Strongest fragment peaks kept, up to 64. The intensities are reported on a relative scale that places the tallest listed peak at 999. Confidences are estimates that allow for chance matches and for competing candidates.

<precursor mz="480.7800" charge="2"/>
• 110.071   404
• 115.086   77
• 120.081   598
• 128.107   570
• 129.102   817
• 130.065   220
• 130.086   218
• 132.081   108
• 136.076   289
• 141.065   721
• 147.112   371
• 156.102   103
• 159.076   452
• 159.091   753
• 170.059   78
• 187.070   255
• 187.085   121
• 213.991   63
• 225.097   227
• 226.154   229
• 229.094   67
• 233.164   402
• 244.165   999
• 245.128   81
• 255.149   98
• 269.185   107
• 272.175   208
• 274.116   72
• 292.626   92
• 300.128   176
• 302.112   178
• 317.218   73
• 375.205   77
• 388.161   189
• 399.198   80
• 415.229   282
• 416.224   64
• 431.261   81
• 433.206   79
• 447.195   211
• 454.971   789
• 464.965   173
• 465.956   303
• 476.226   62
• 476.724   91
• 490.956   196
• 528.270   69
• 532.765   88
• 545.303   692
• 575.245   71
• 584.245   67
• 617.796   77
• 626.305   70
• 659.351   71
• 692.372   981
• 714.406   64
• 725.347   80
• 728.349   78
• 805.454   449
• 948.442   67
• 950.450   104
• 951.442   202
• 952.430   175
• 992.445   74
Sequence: (+42.01)-ILFNNAVK
Estimated confidence: 0.99
Modified residues: acetylation on the N-terminus; Explained intensity: 36%; Bonds covered: 6 of 7; Protein's organism: Homo sapiens; Precursor neutral mass: 959.545 Da; Order not shown by the fragments: A6-V7
Annotation: 120.081 imm F | 128.107 a1 | 129.102 y1-H2O | 130.086 y1-NH3 | 147.112 y1 | 156.102 b1 | 269.185 b2 | 300.128 internal NNA | 317.218 y3 | 375.205 internal LFN | 399.198 internal NNAV | 431.261 y4 | 447.195 internal FNNA | 545.303 y5 | 692.372 y6 | 805.454 y7

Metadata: The biological source of the sample is Homo sapiens. Proteolytic enzyme: trypsin. Fragmentation used: HCD.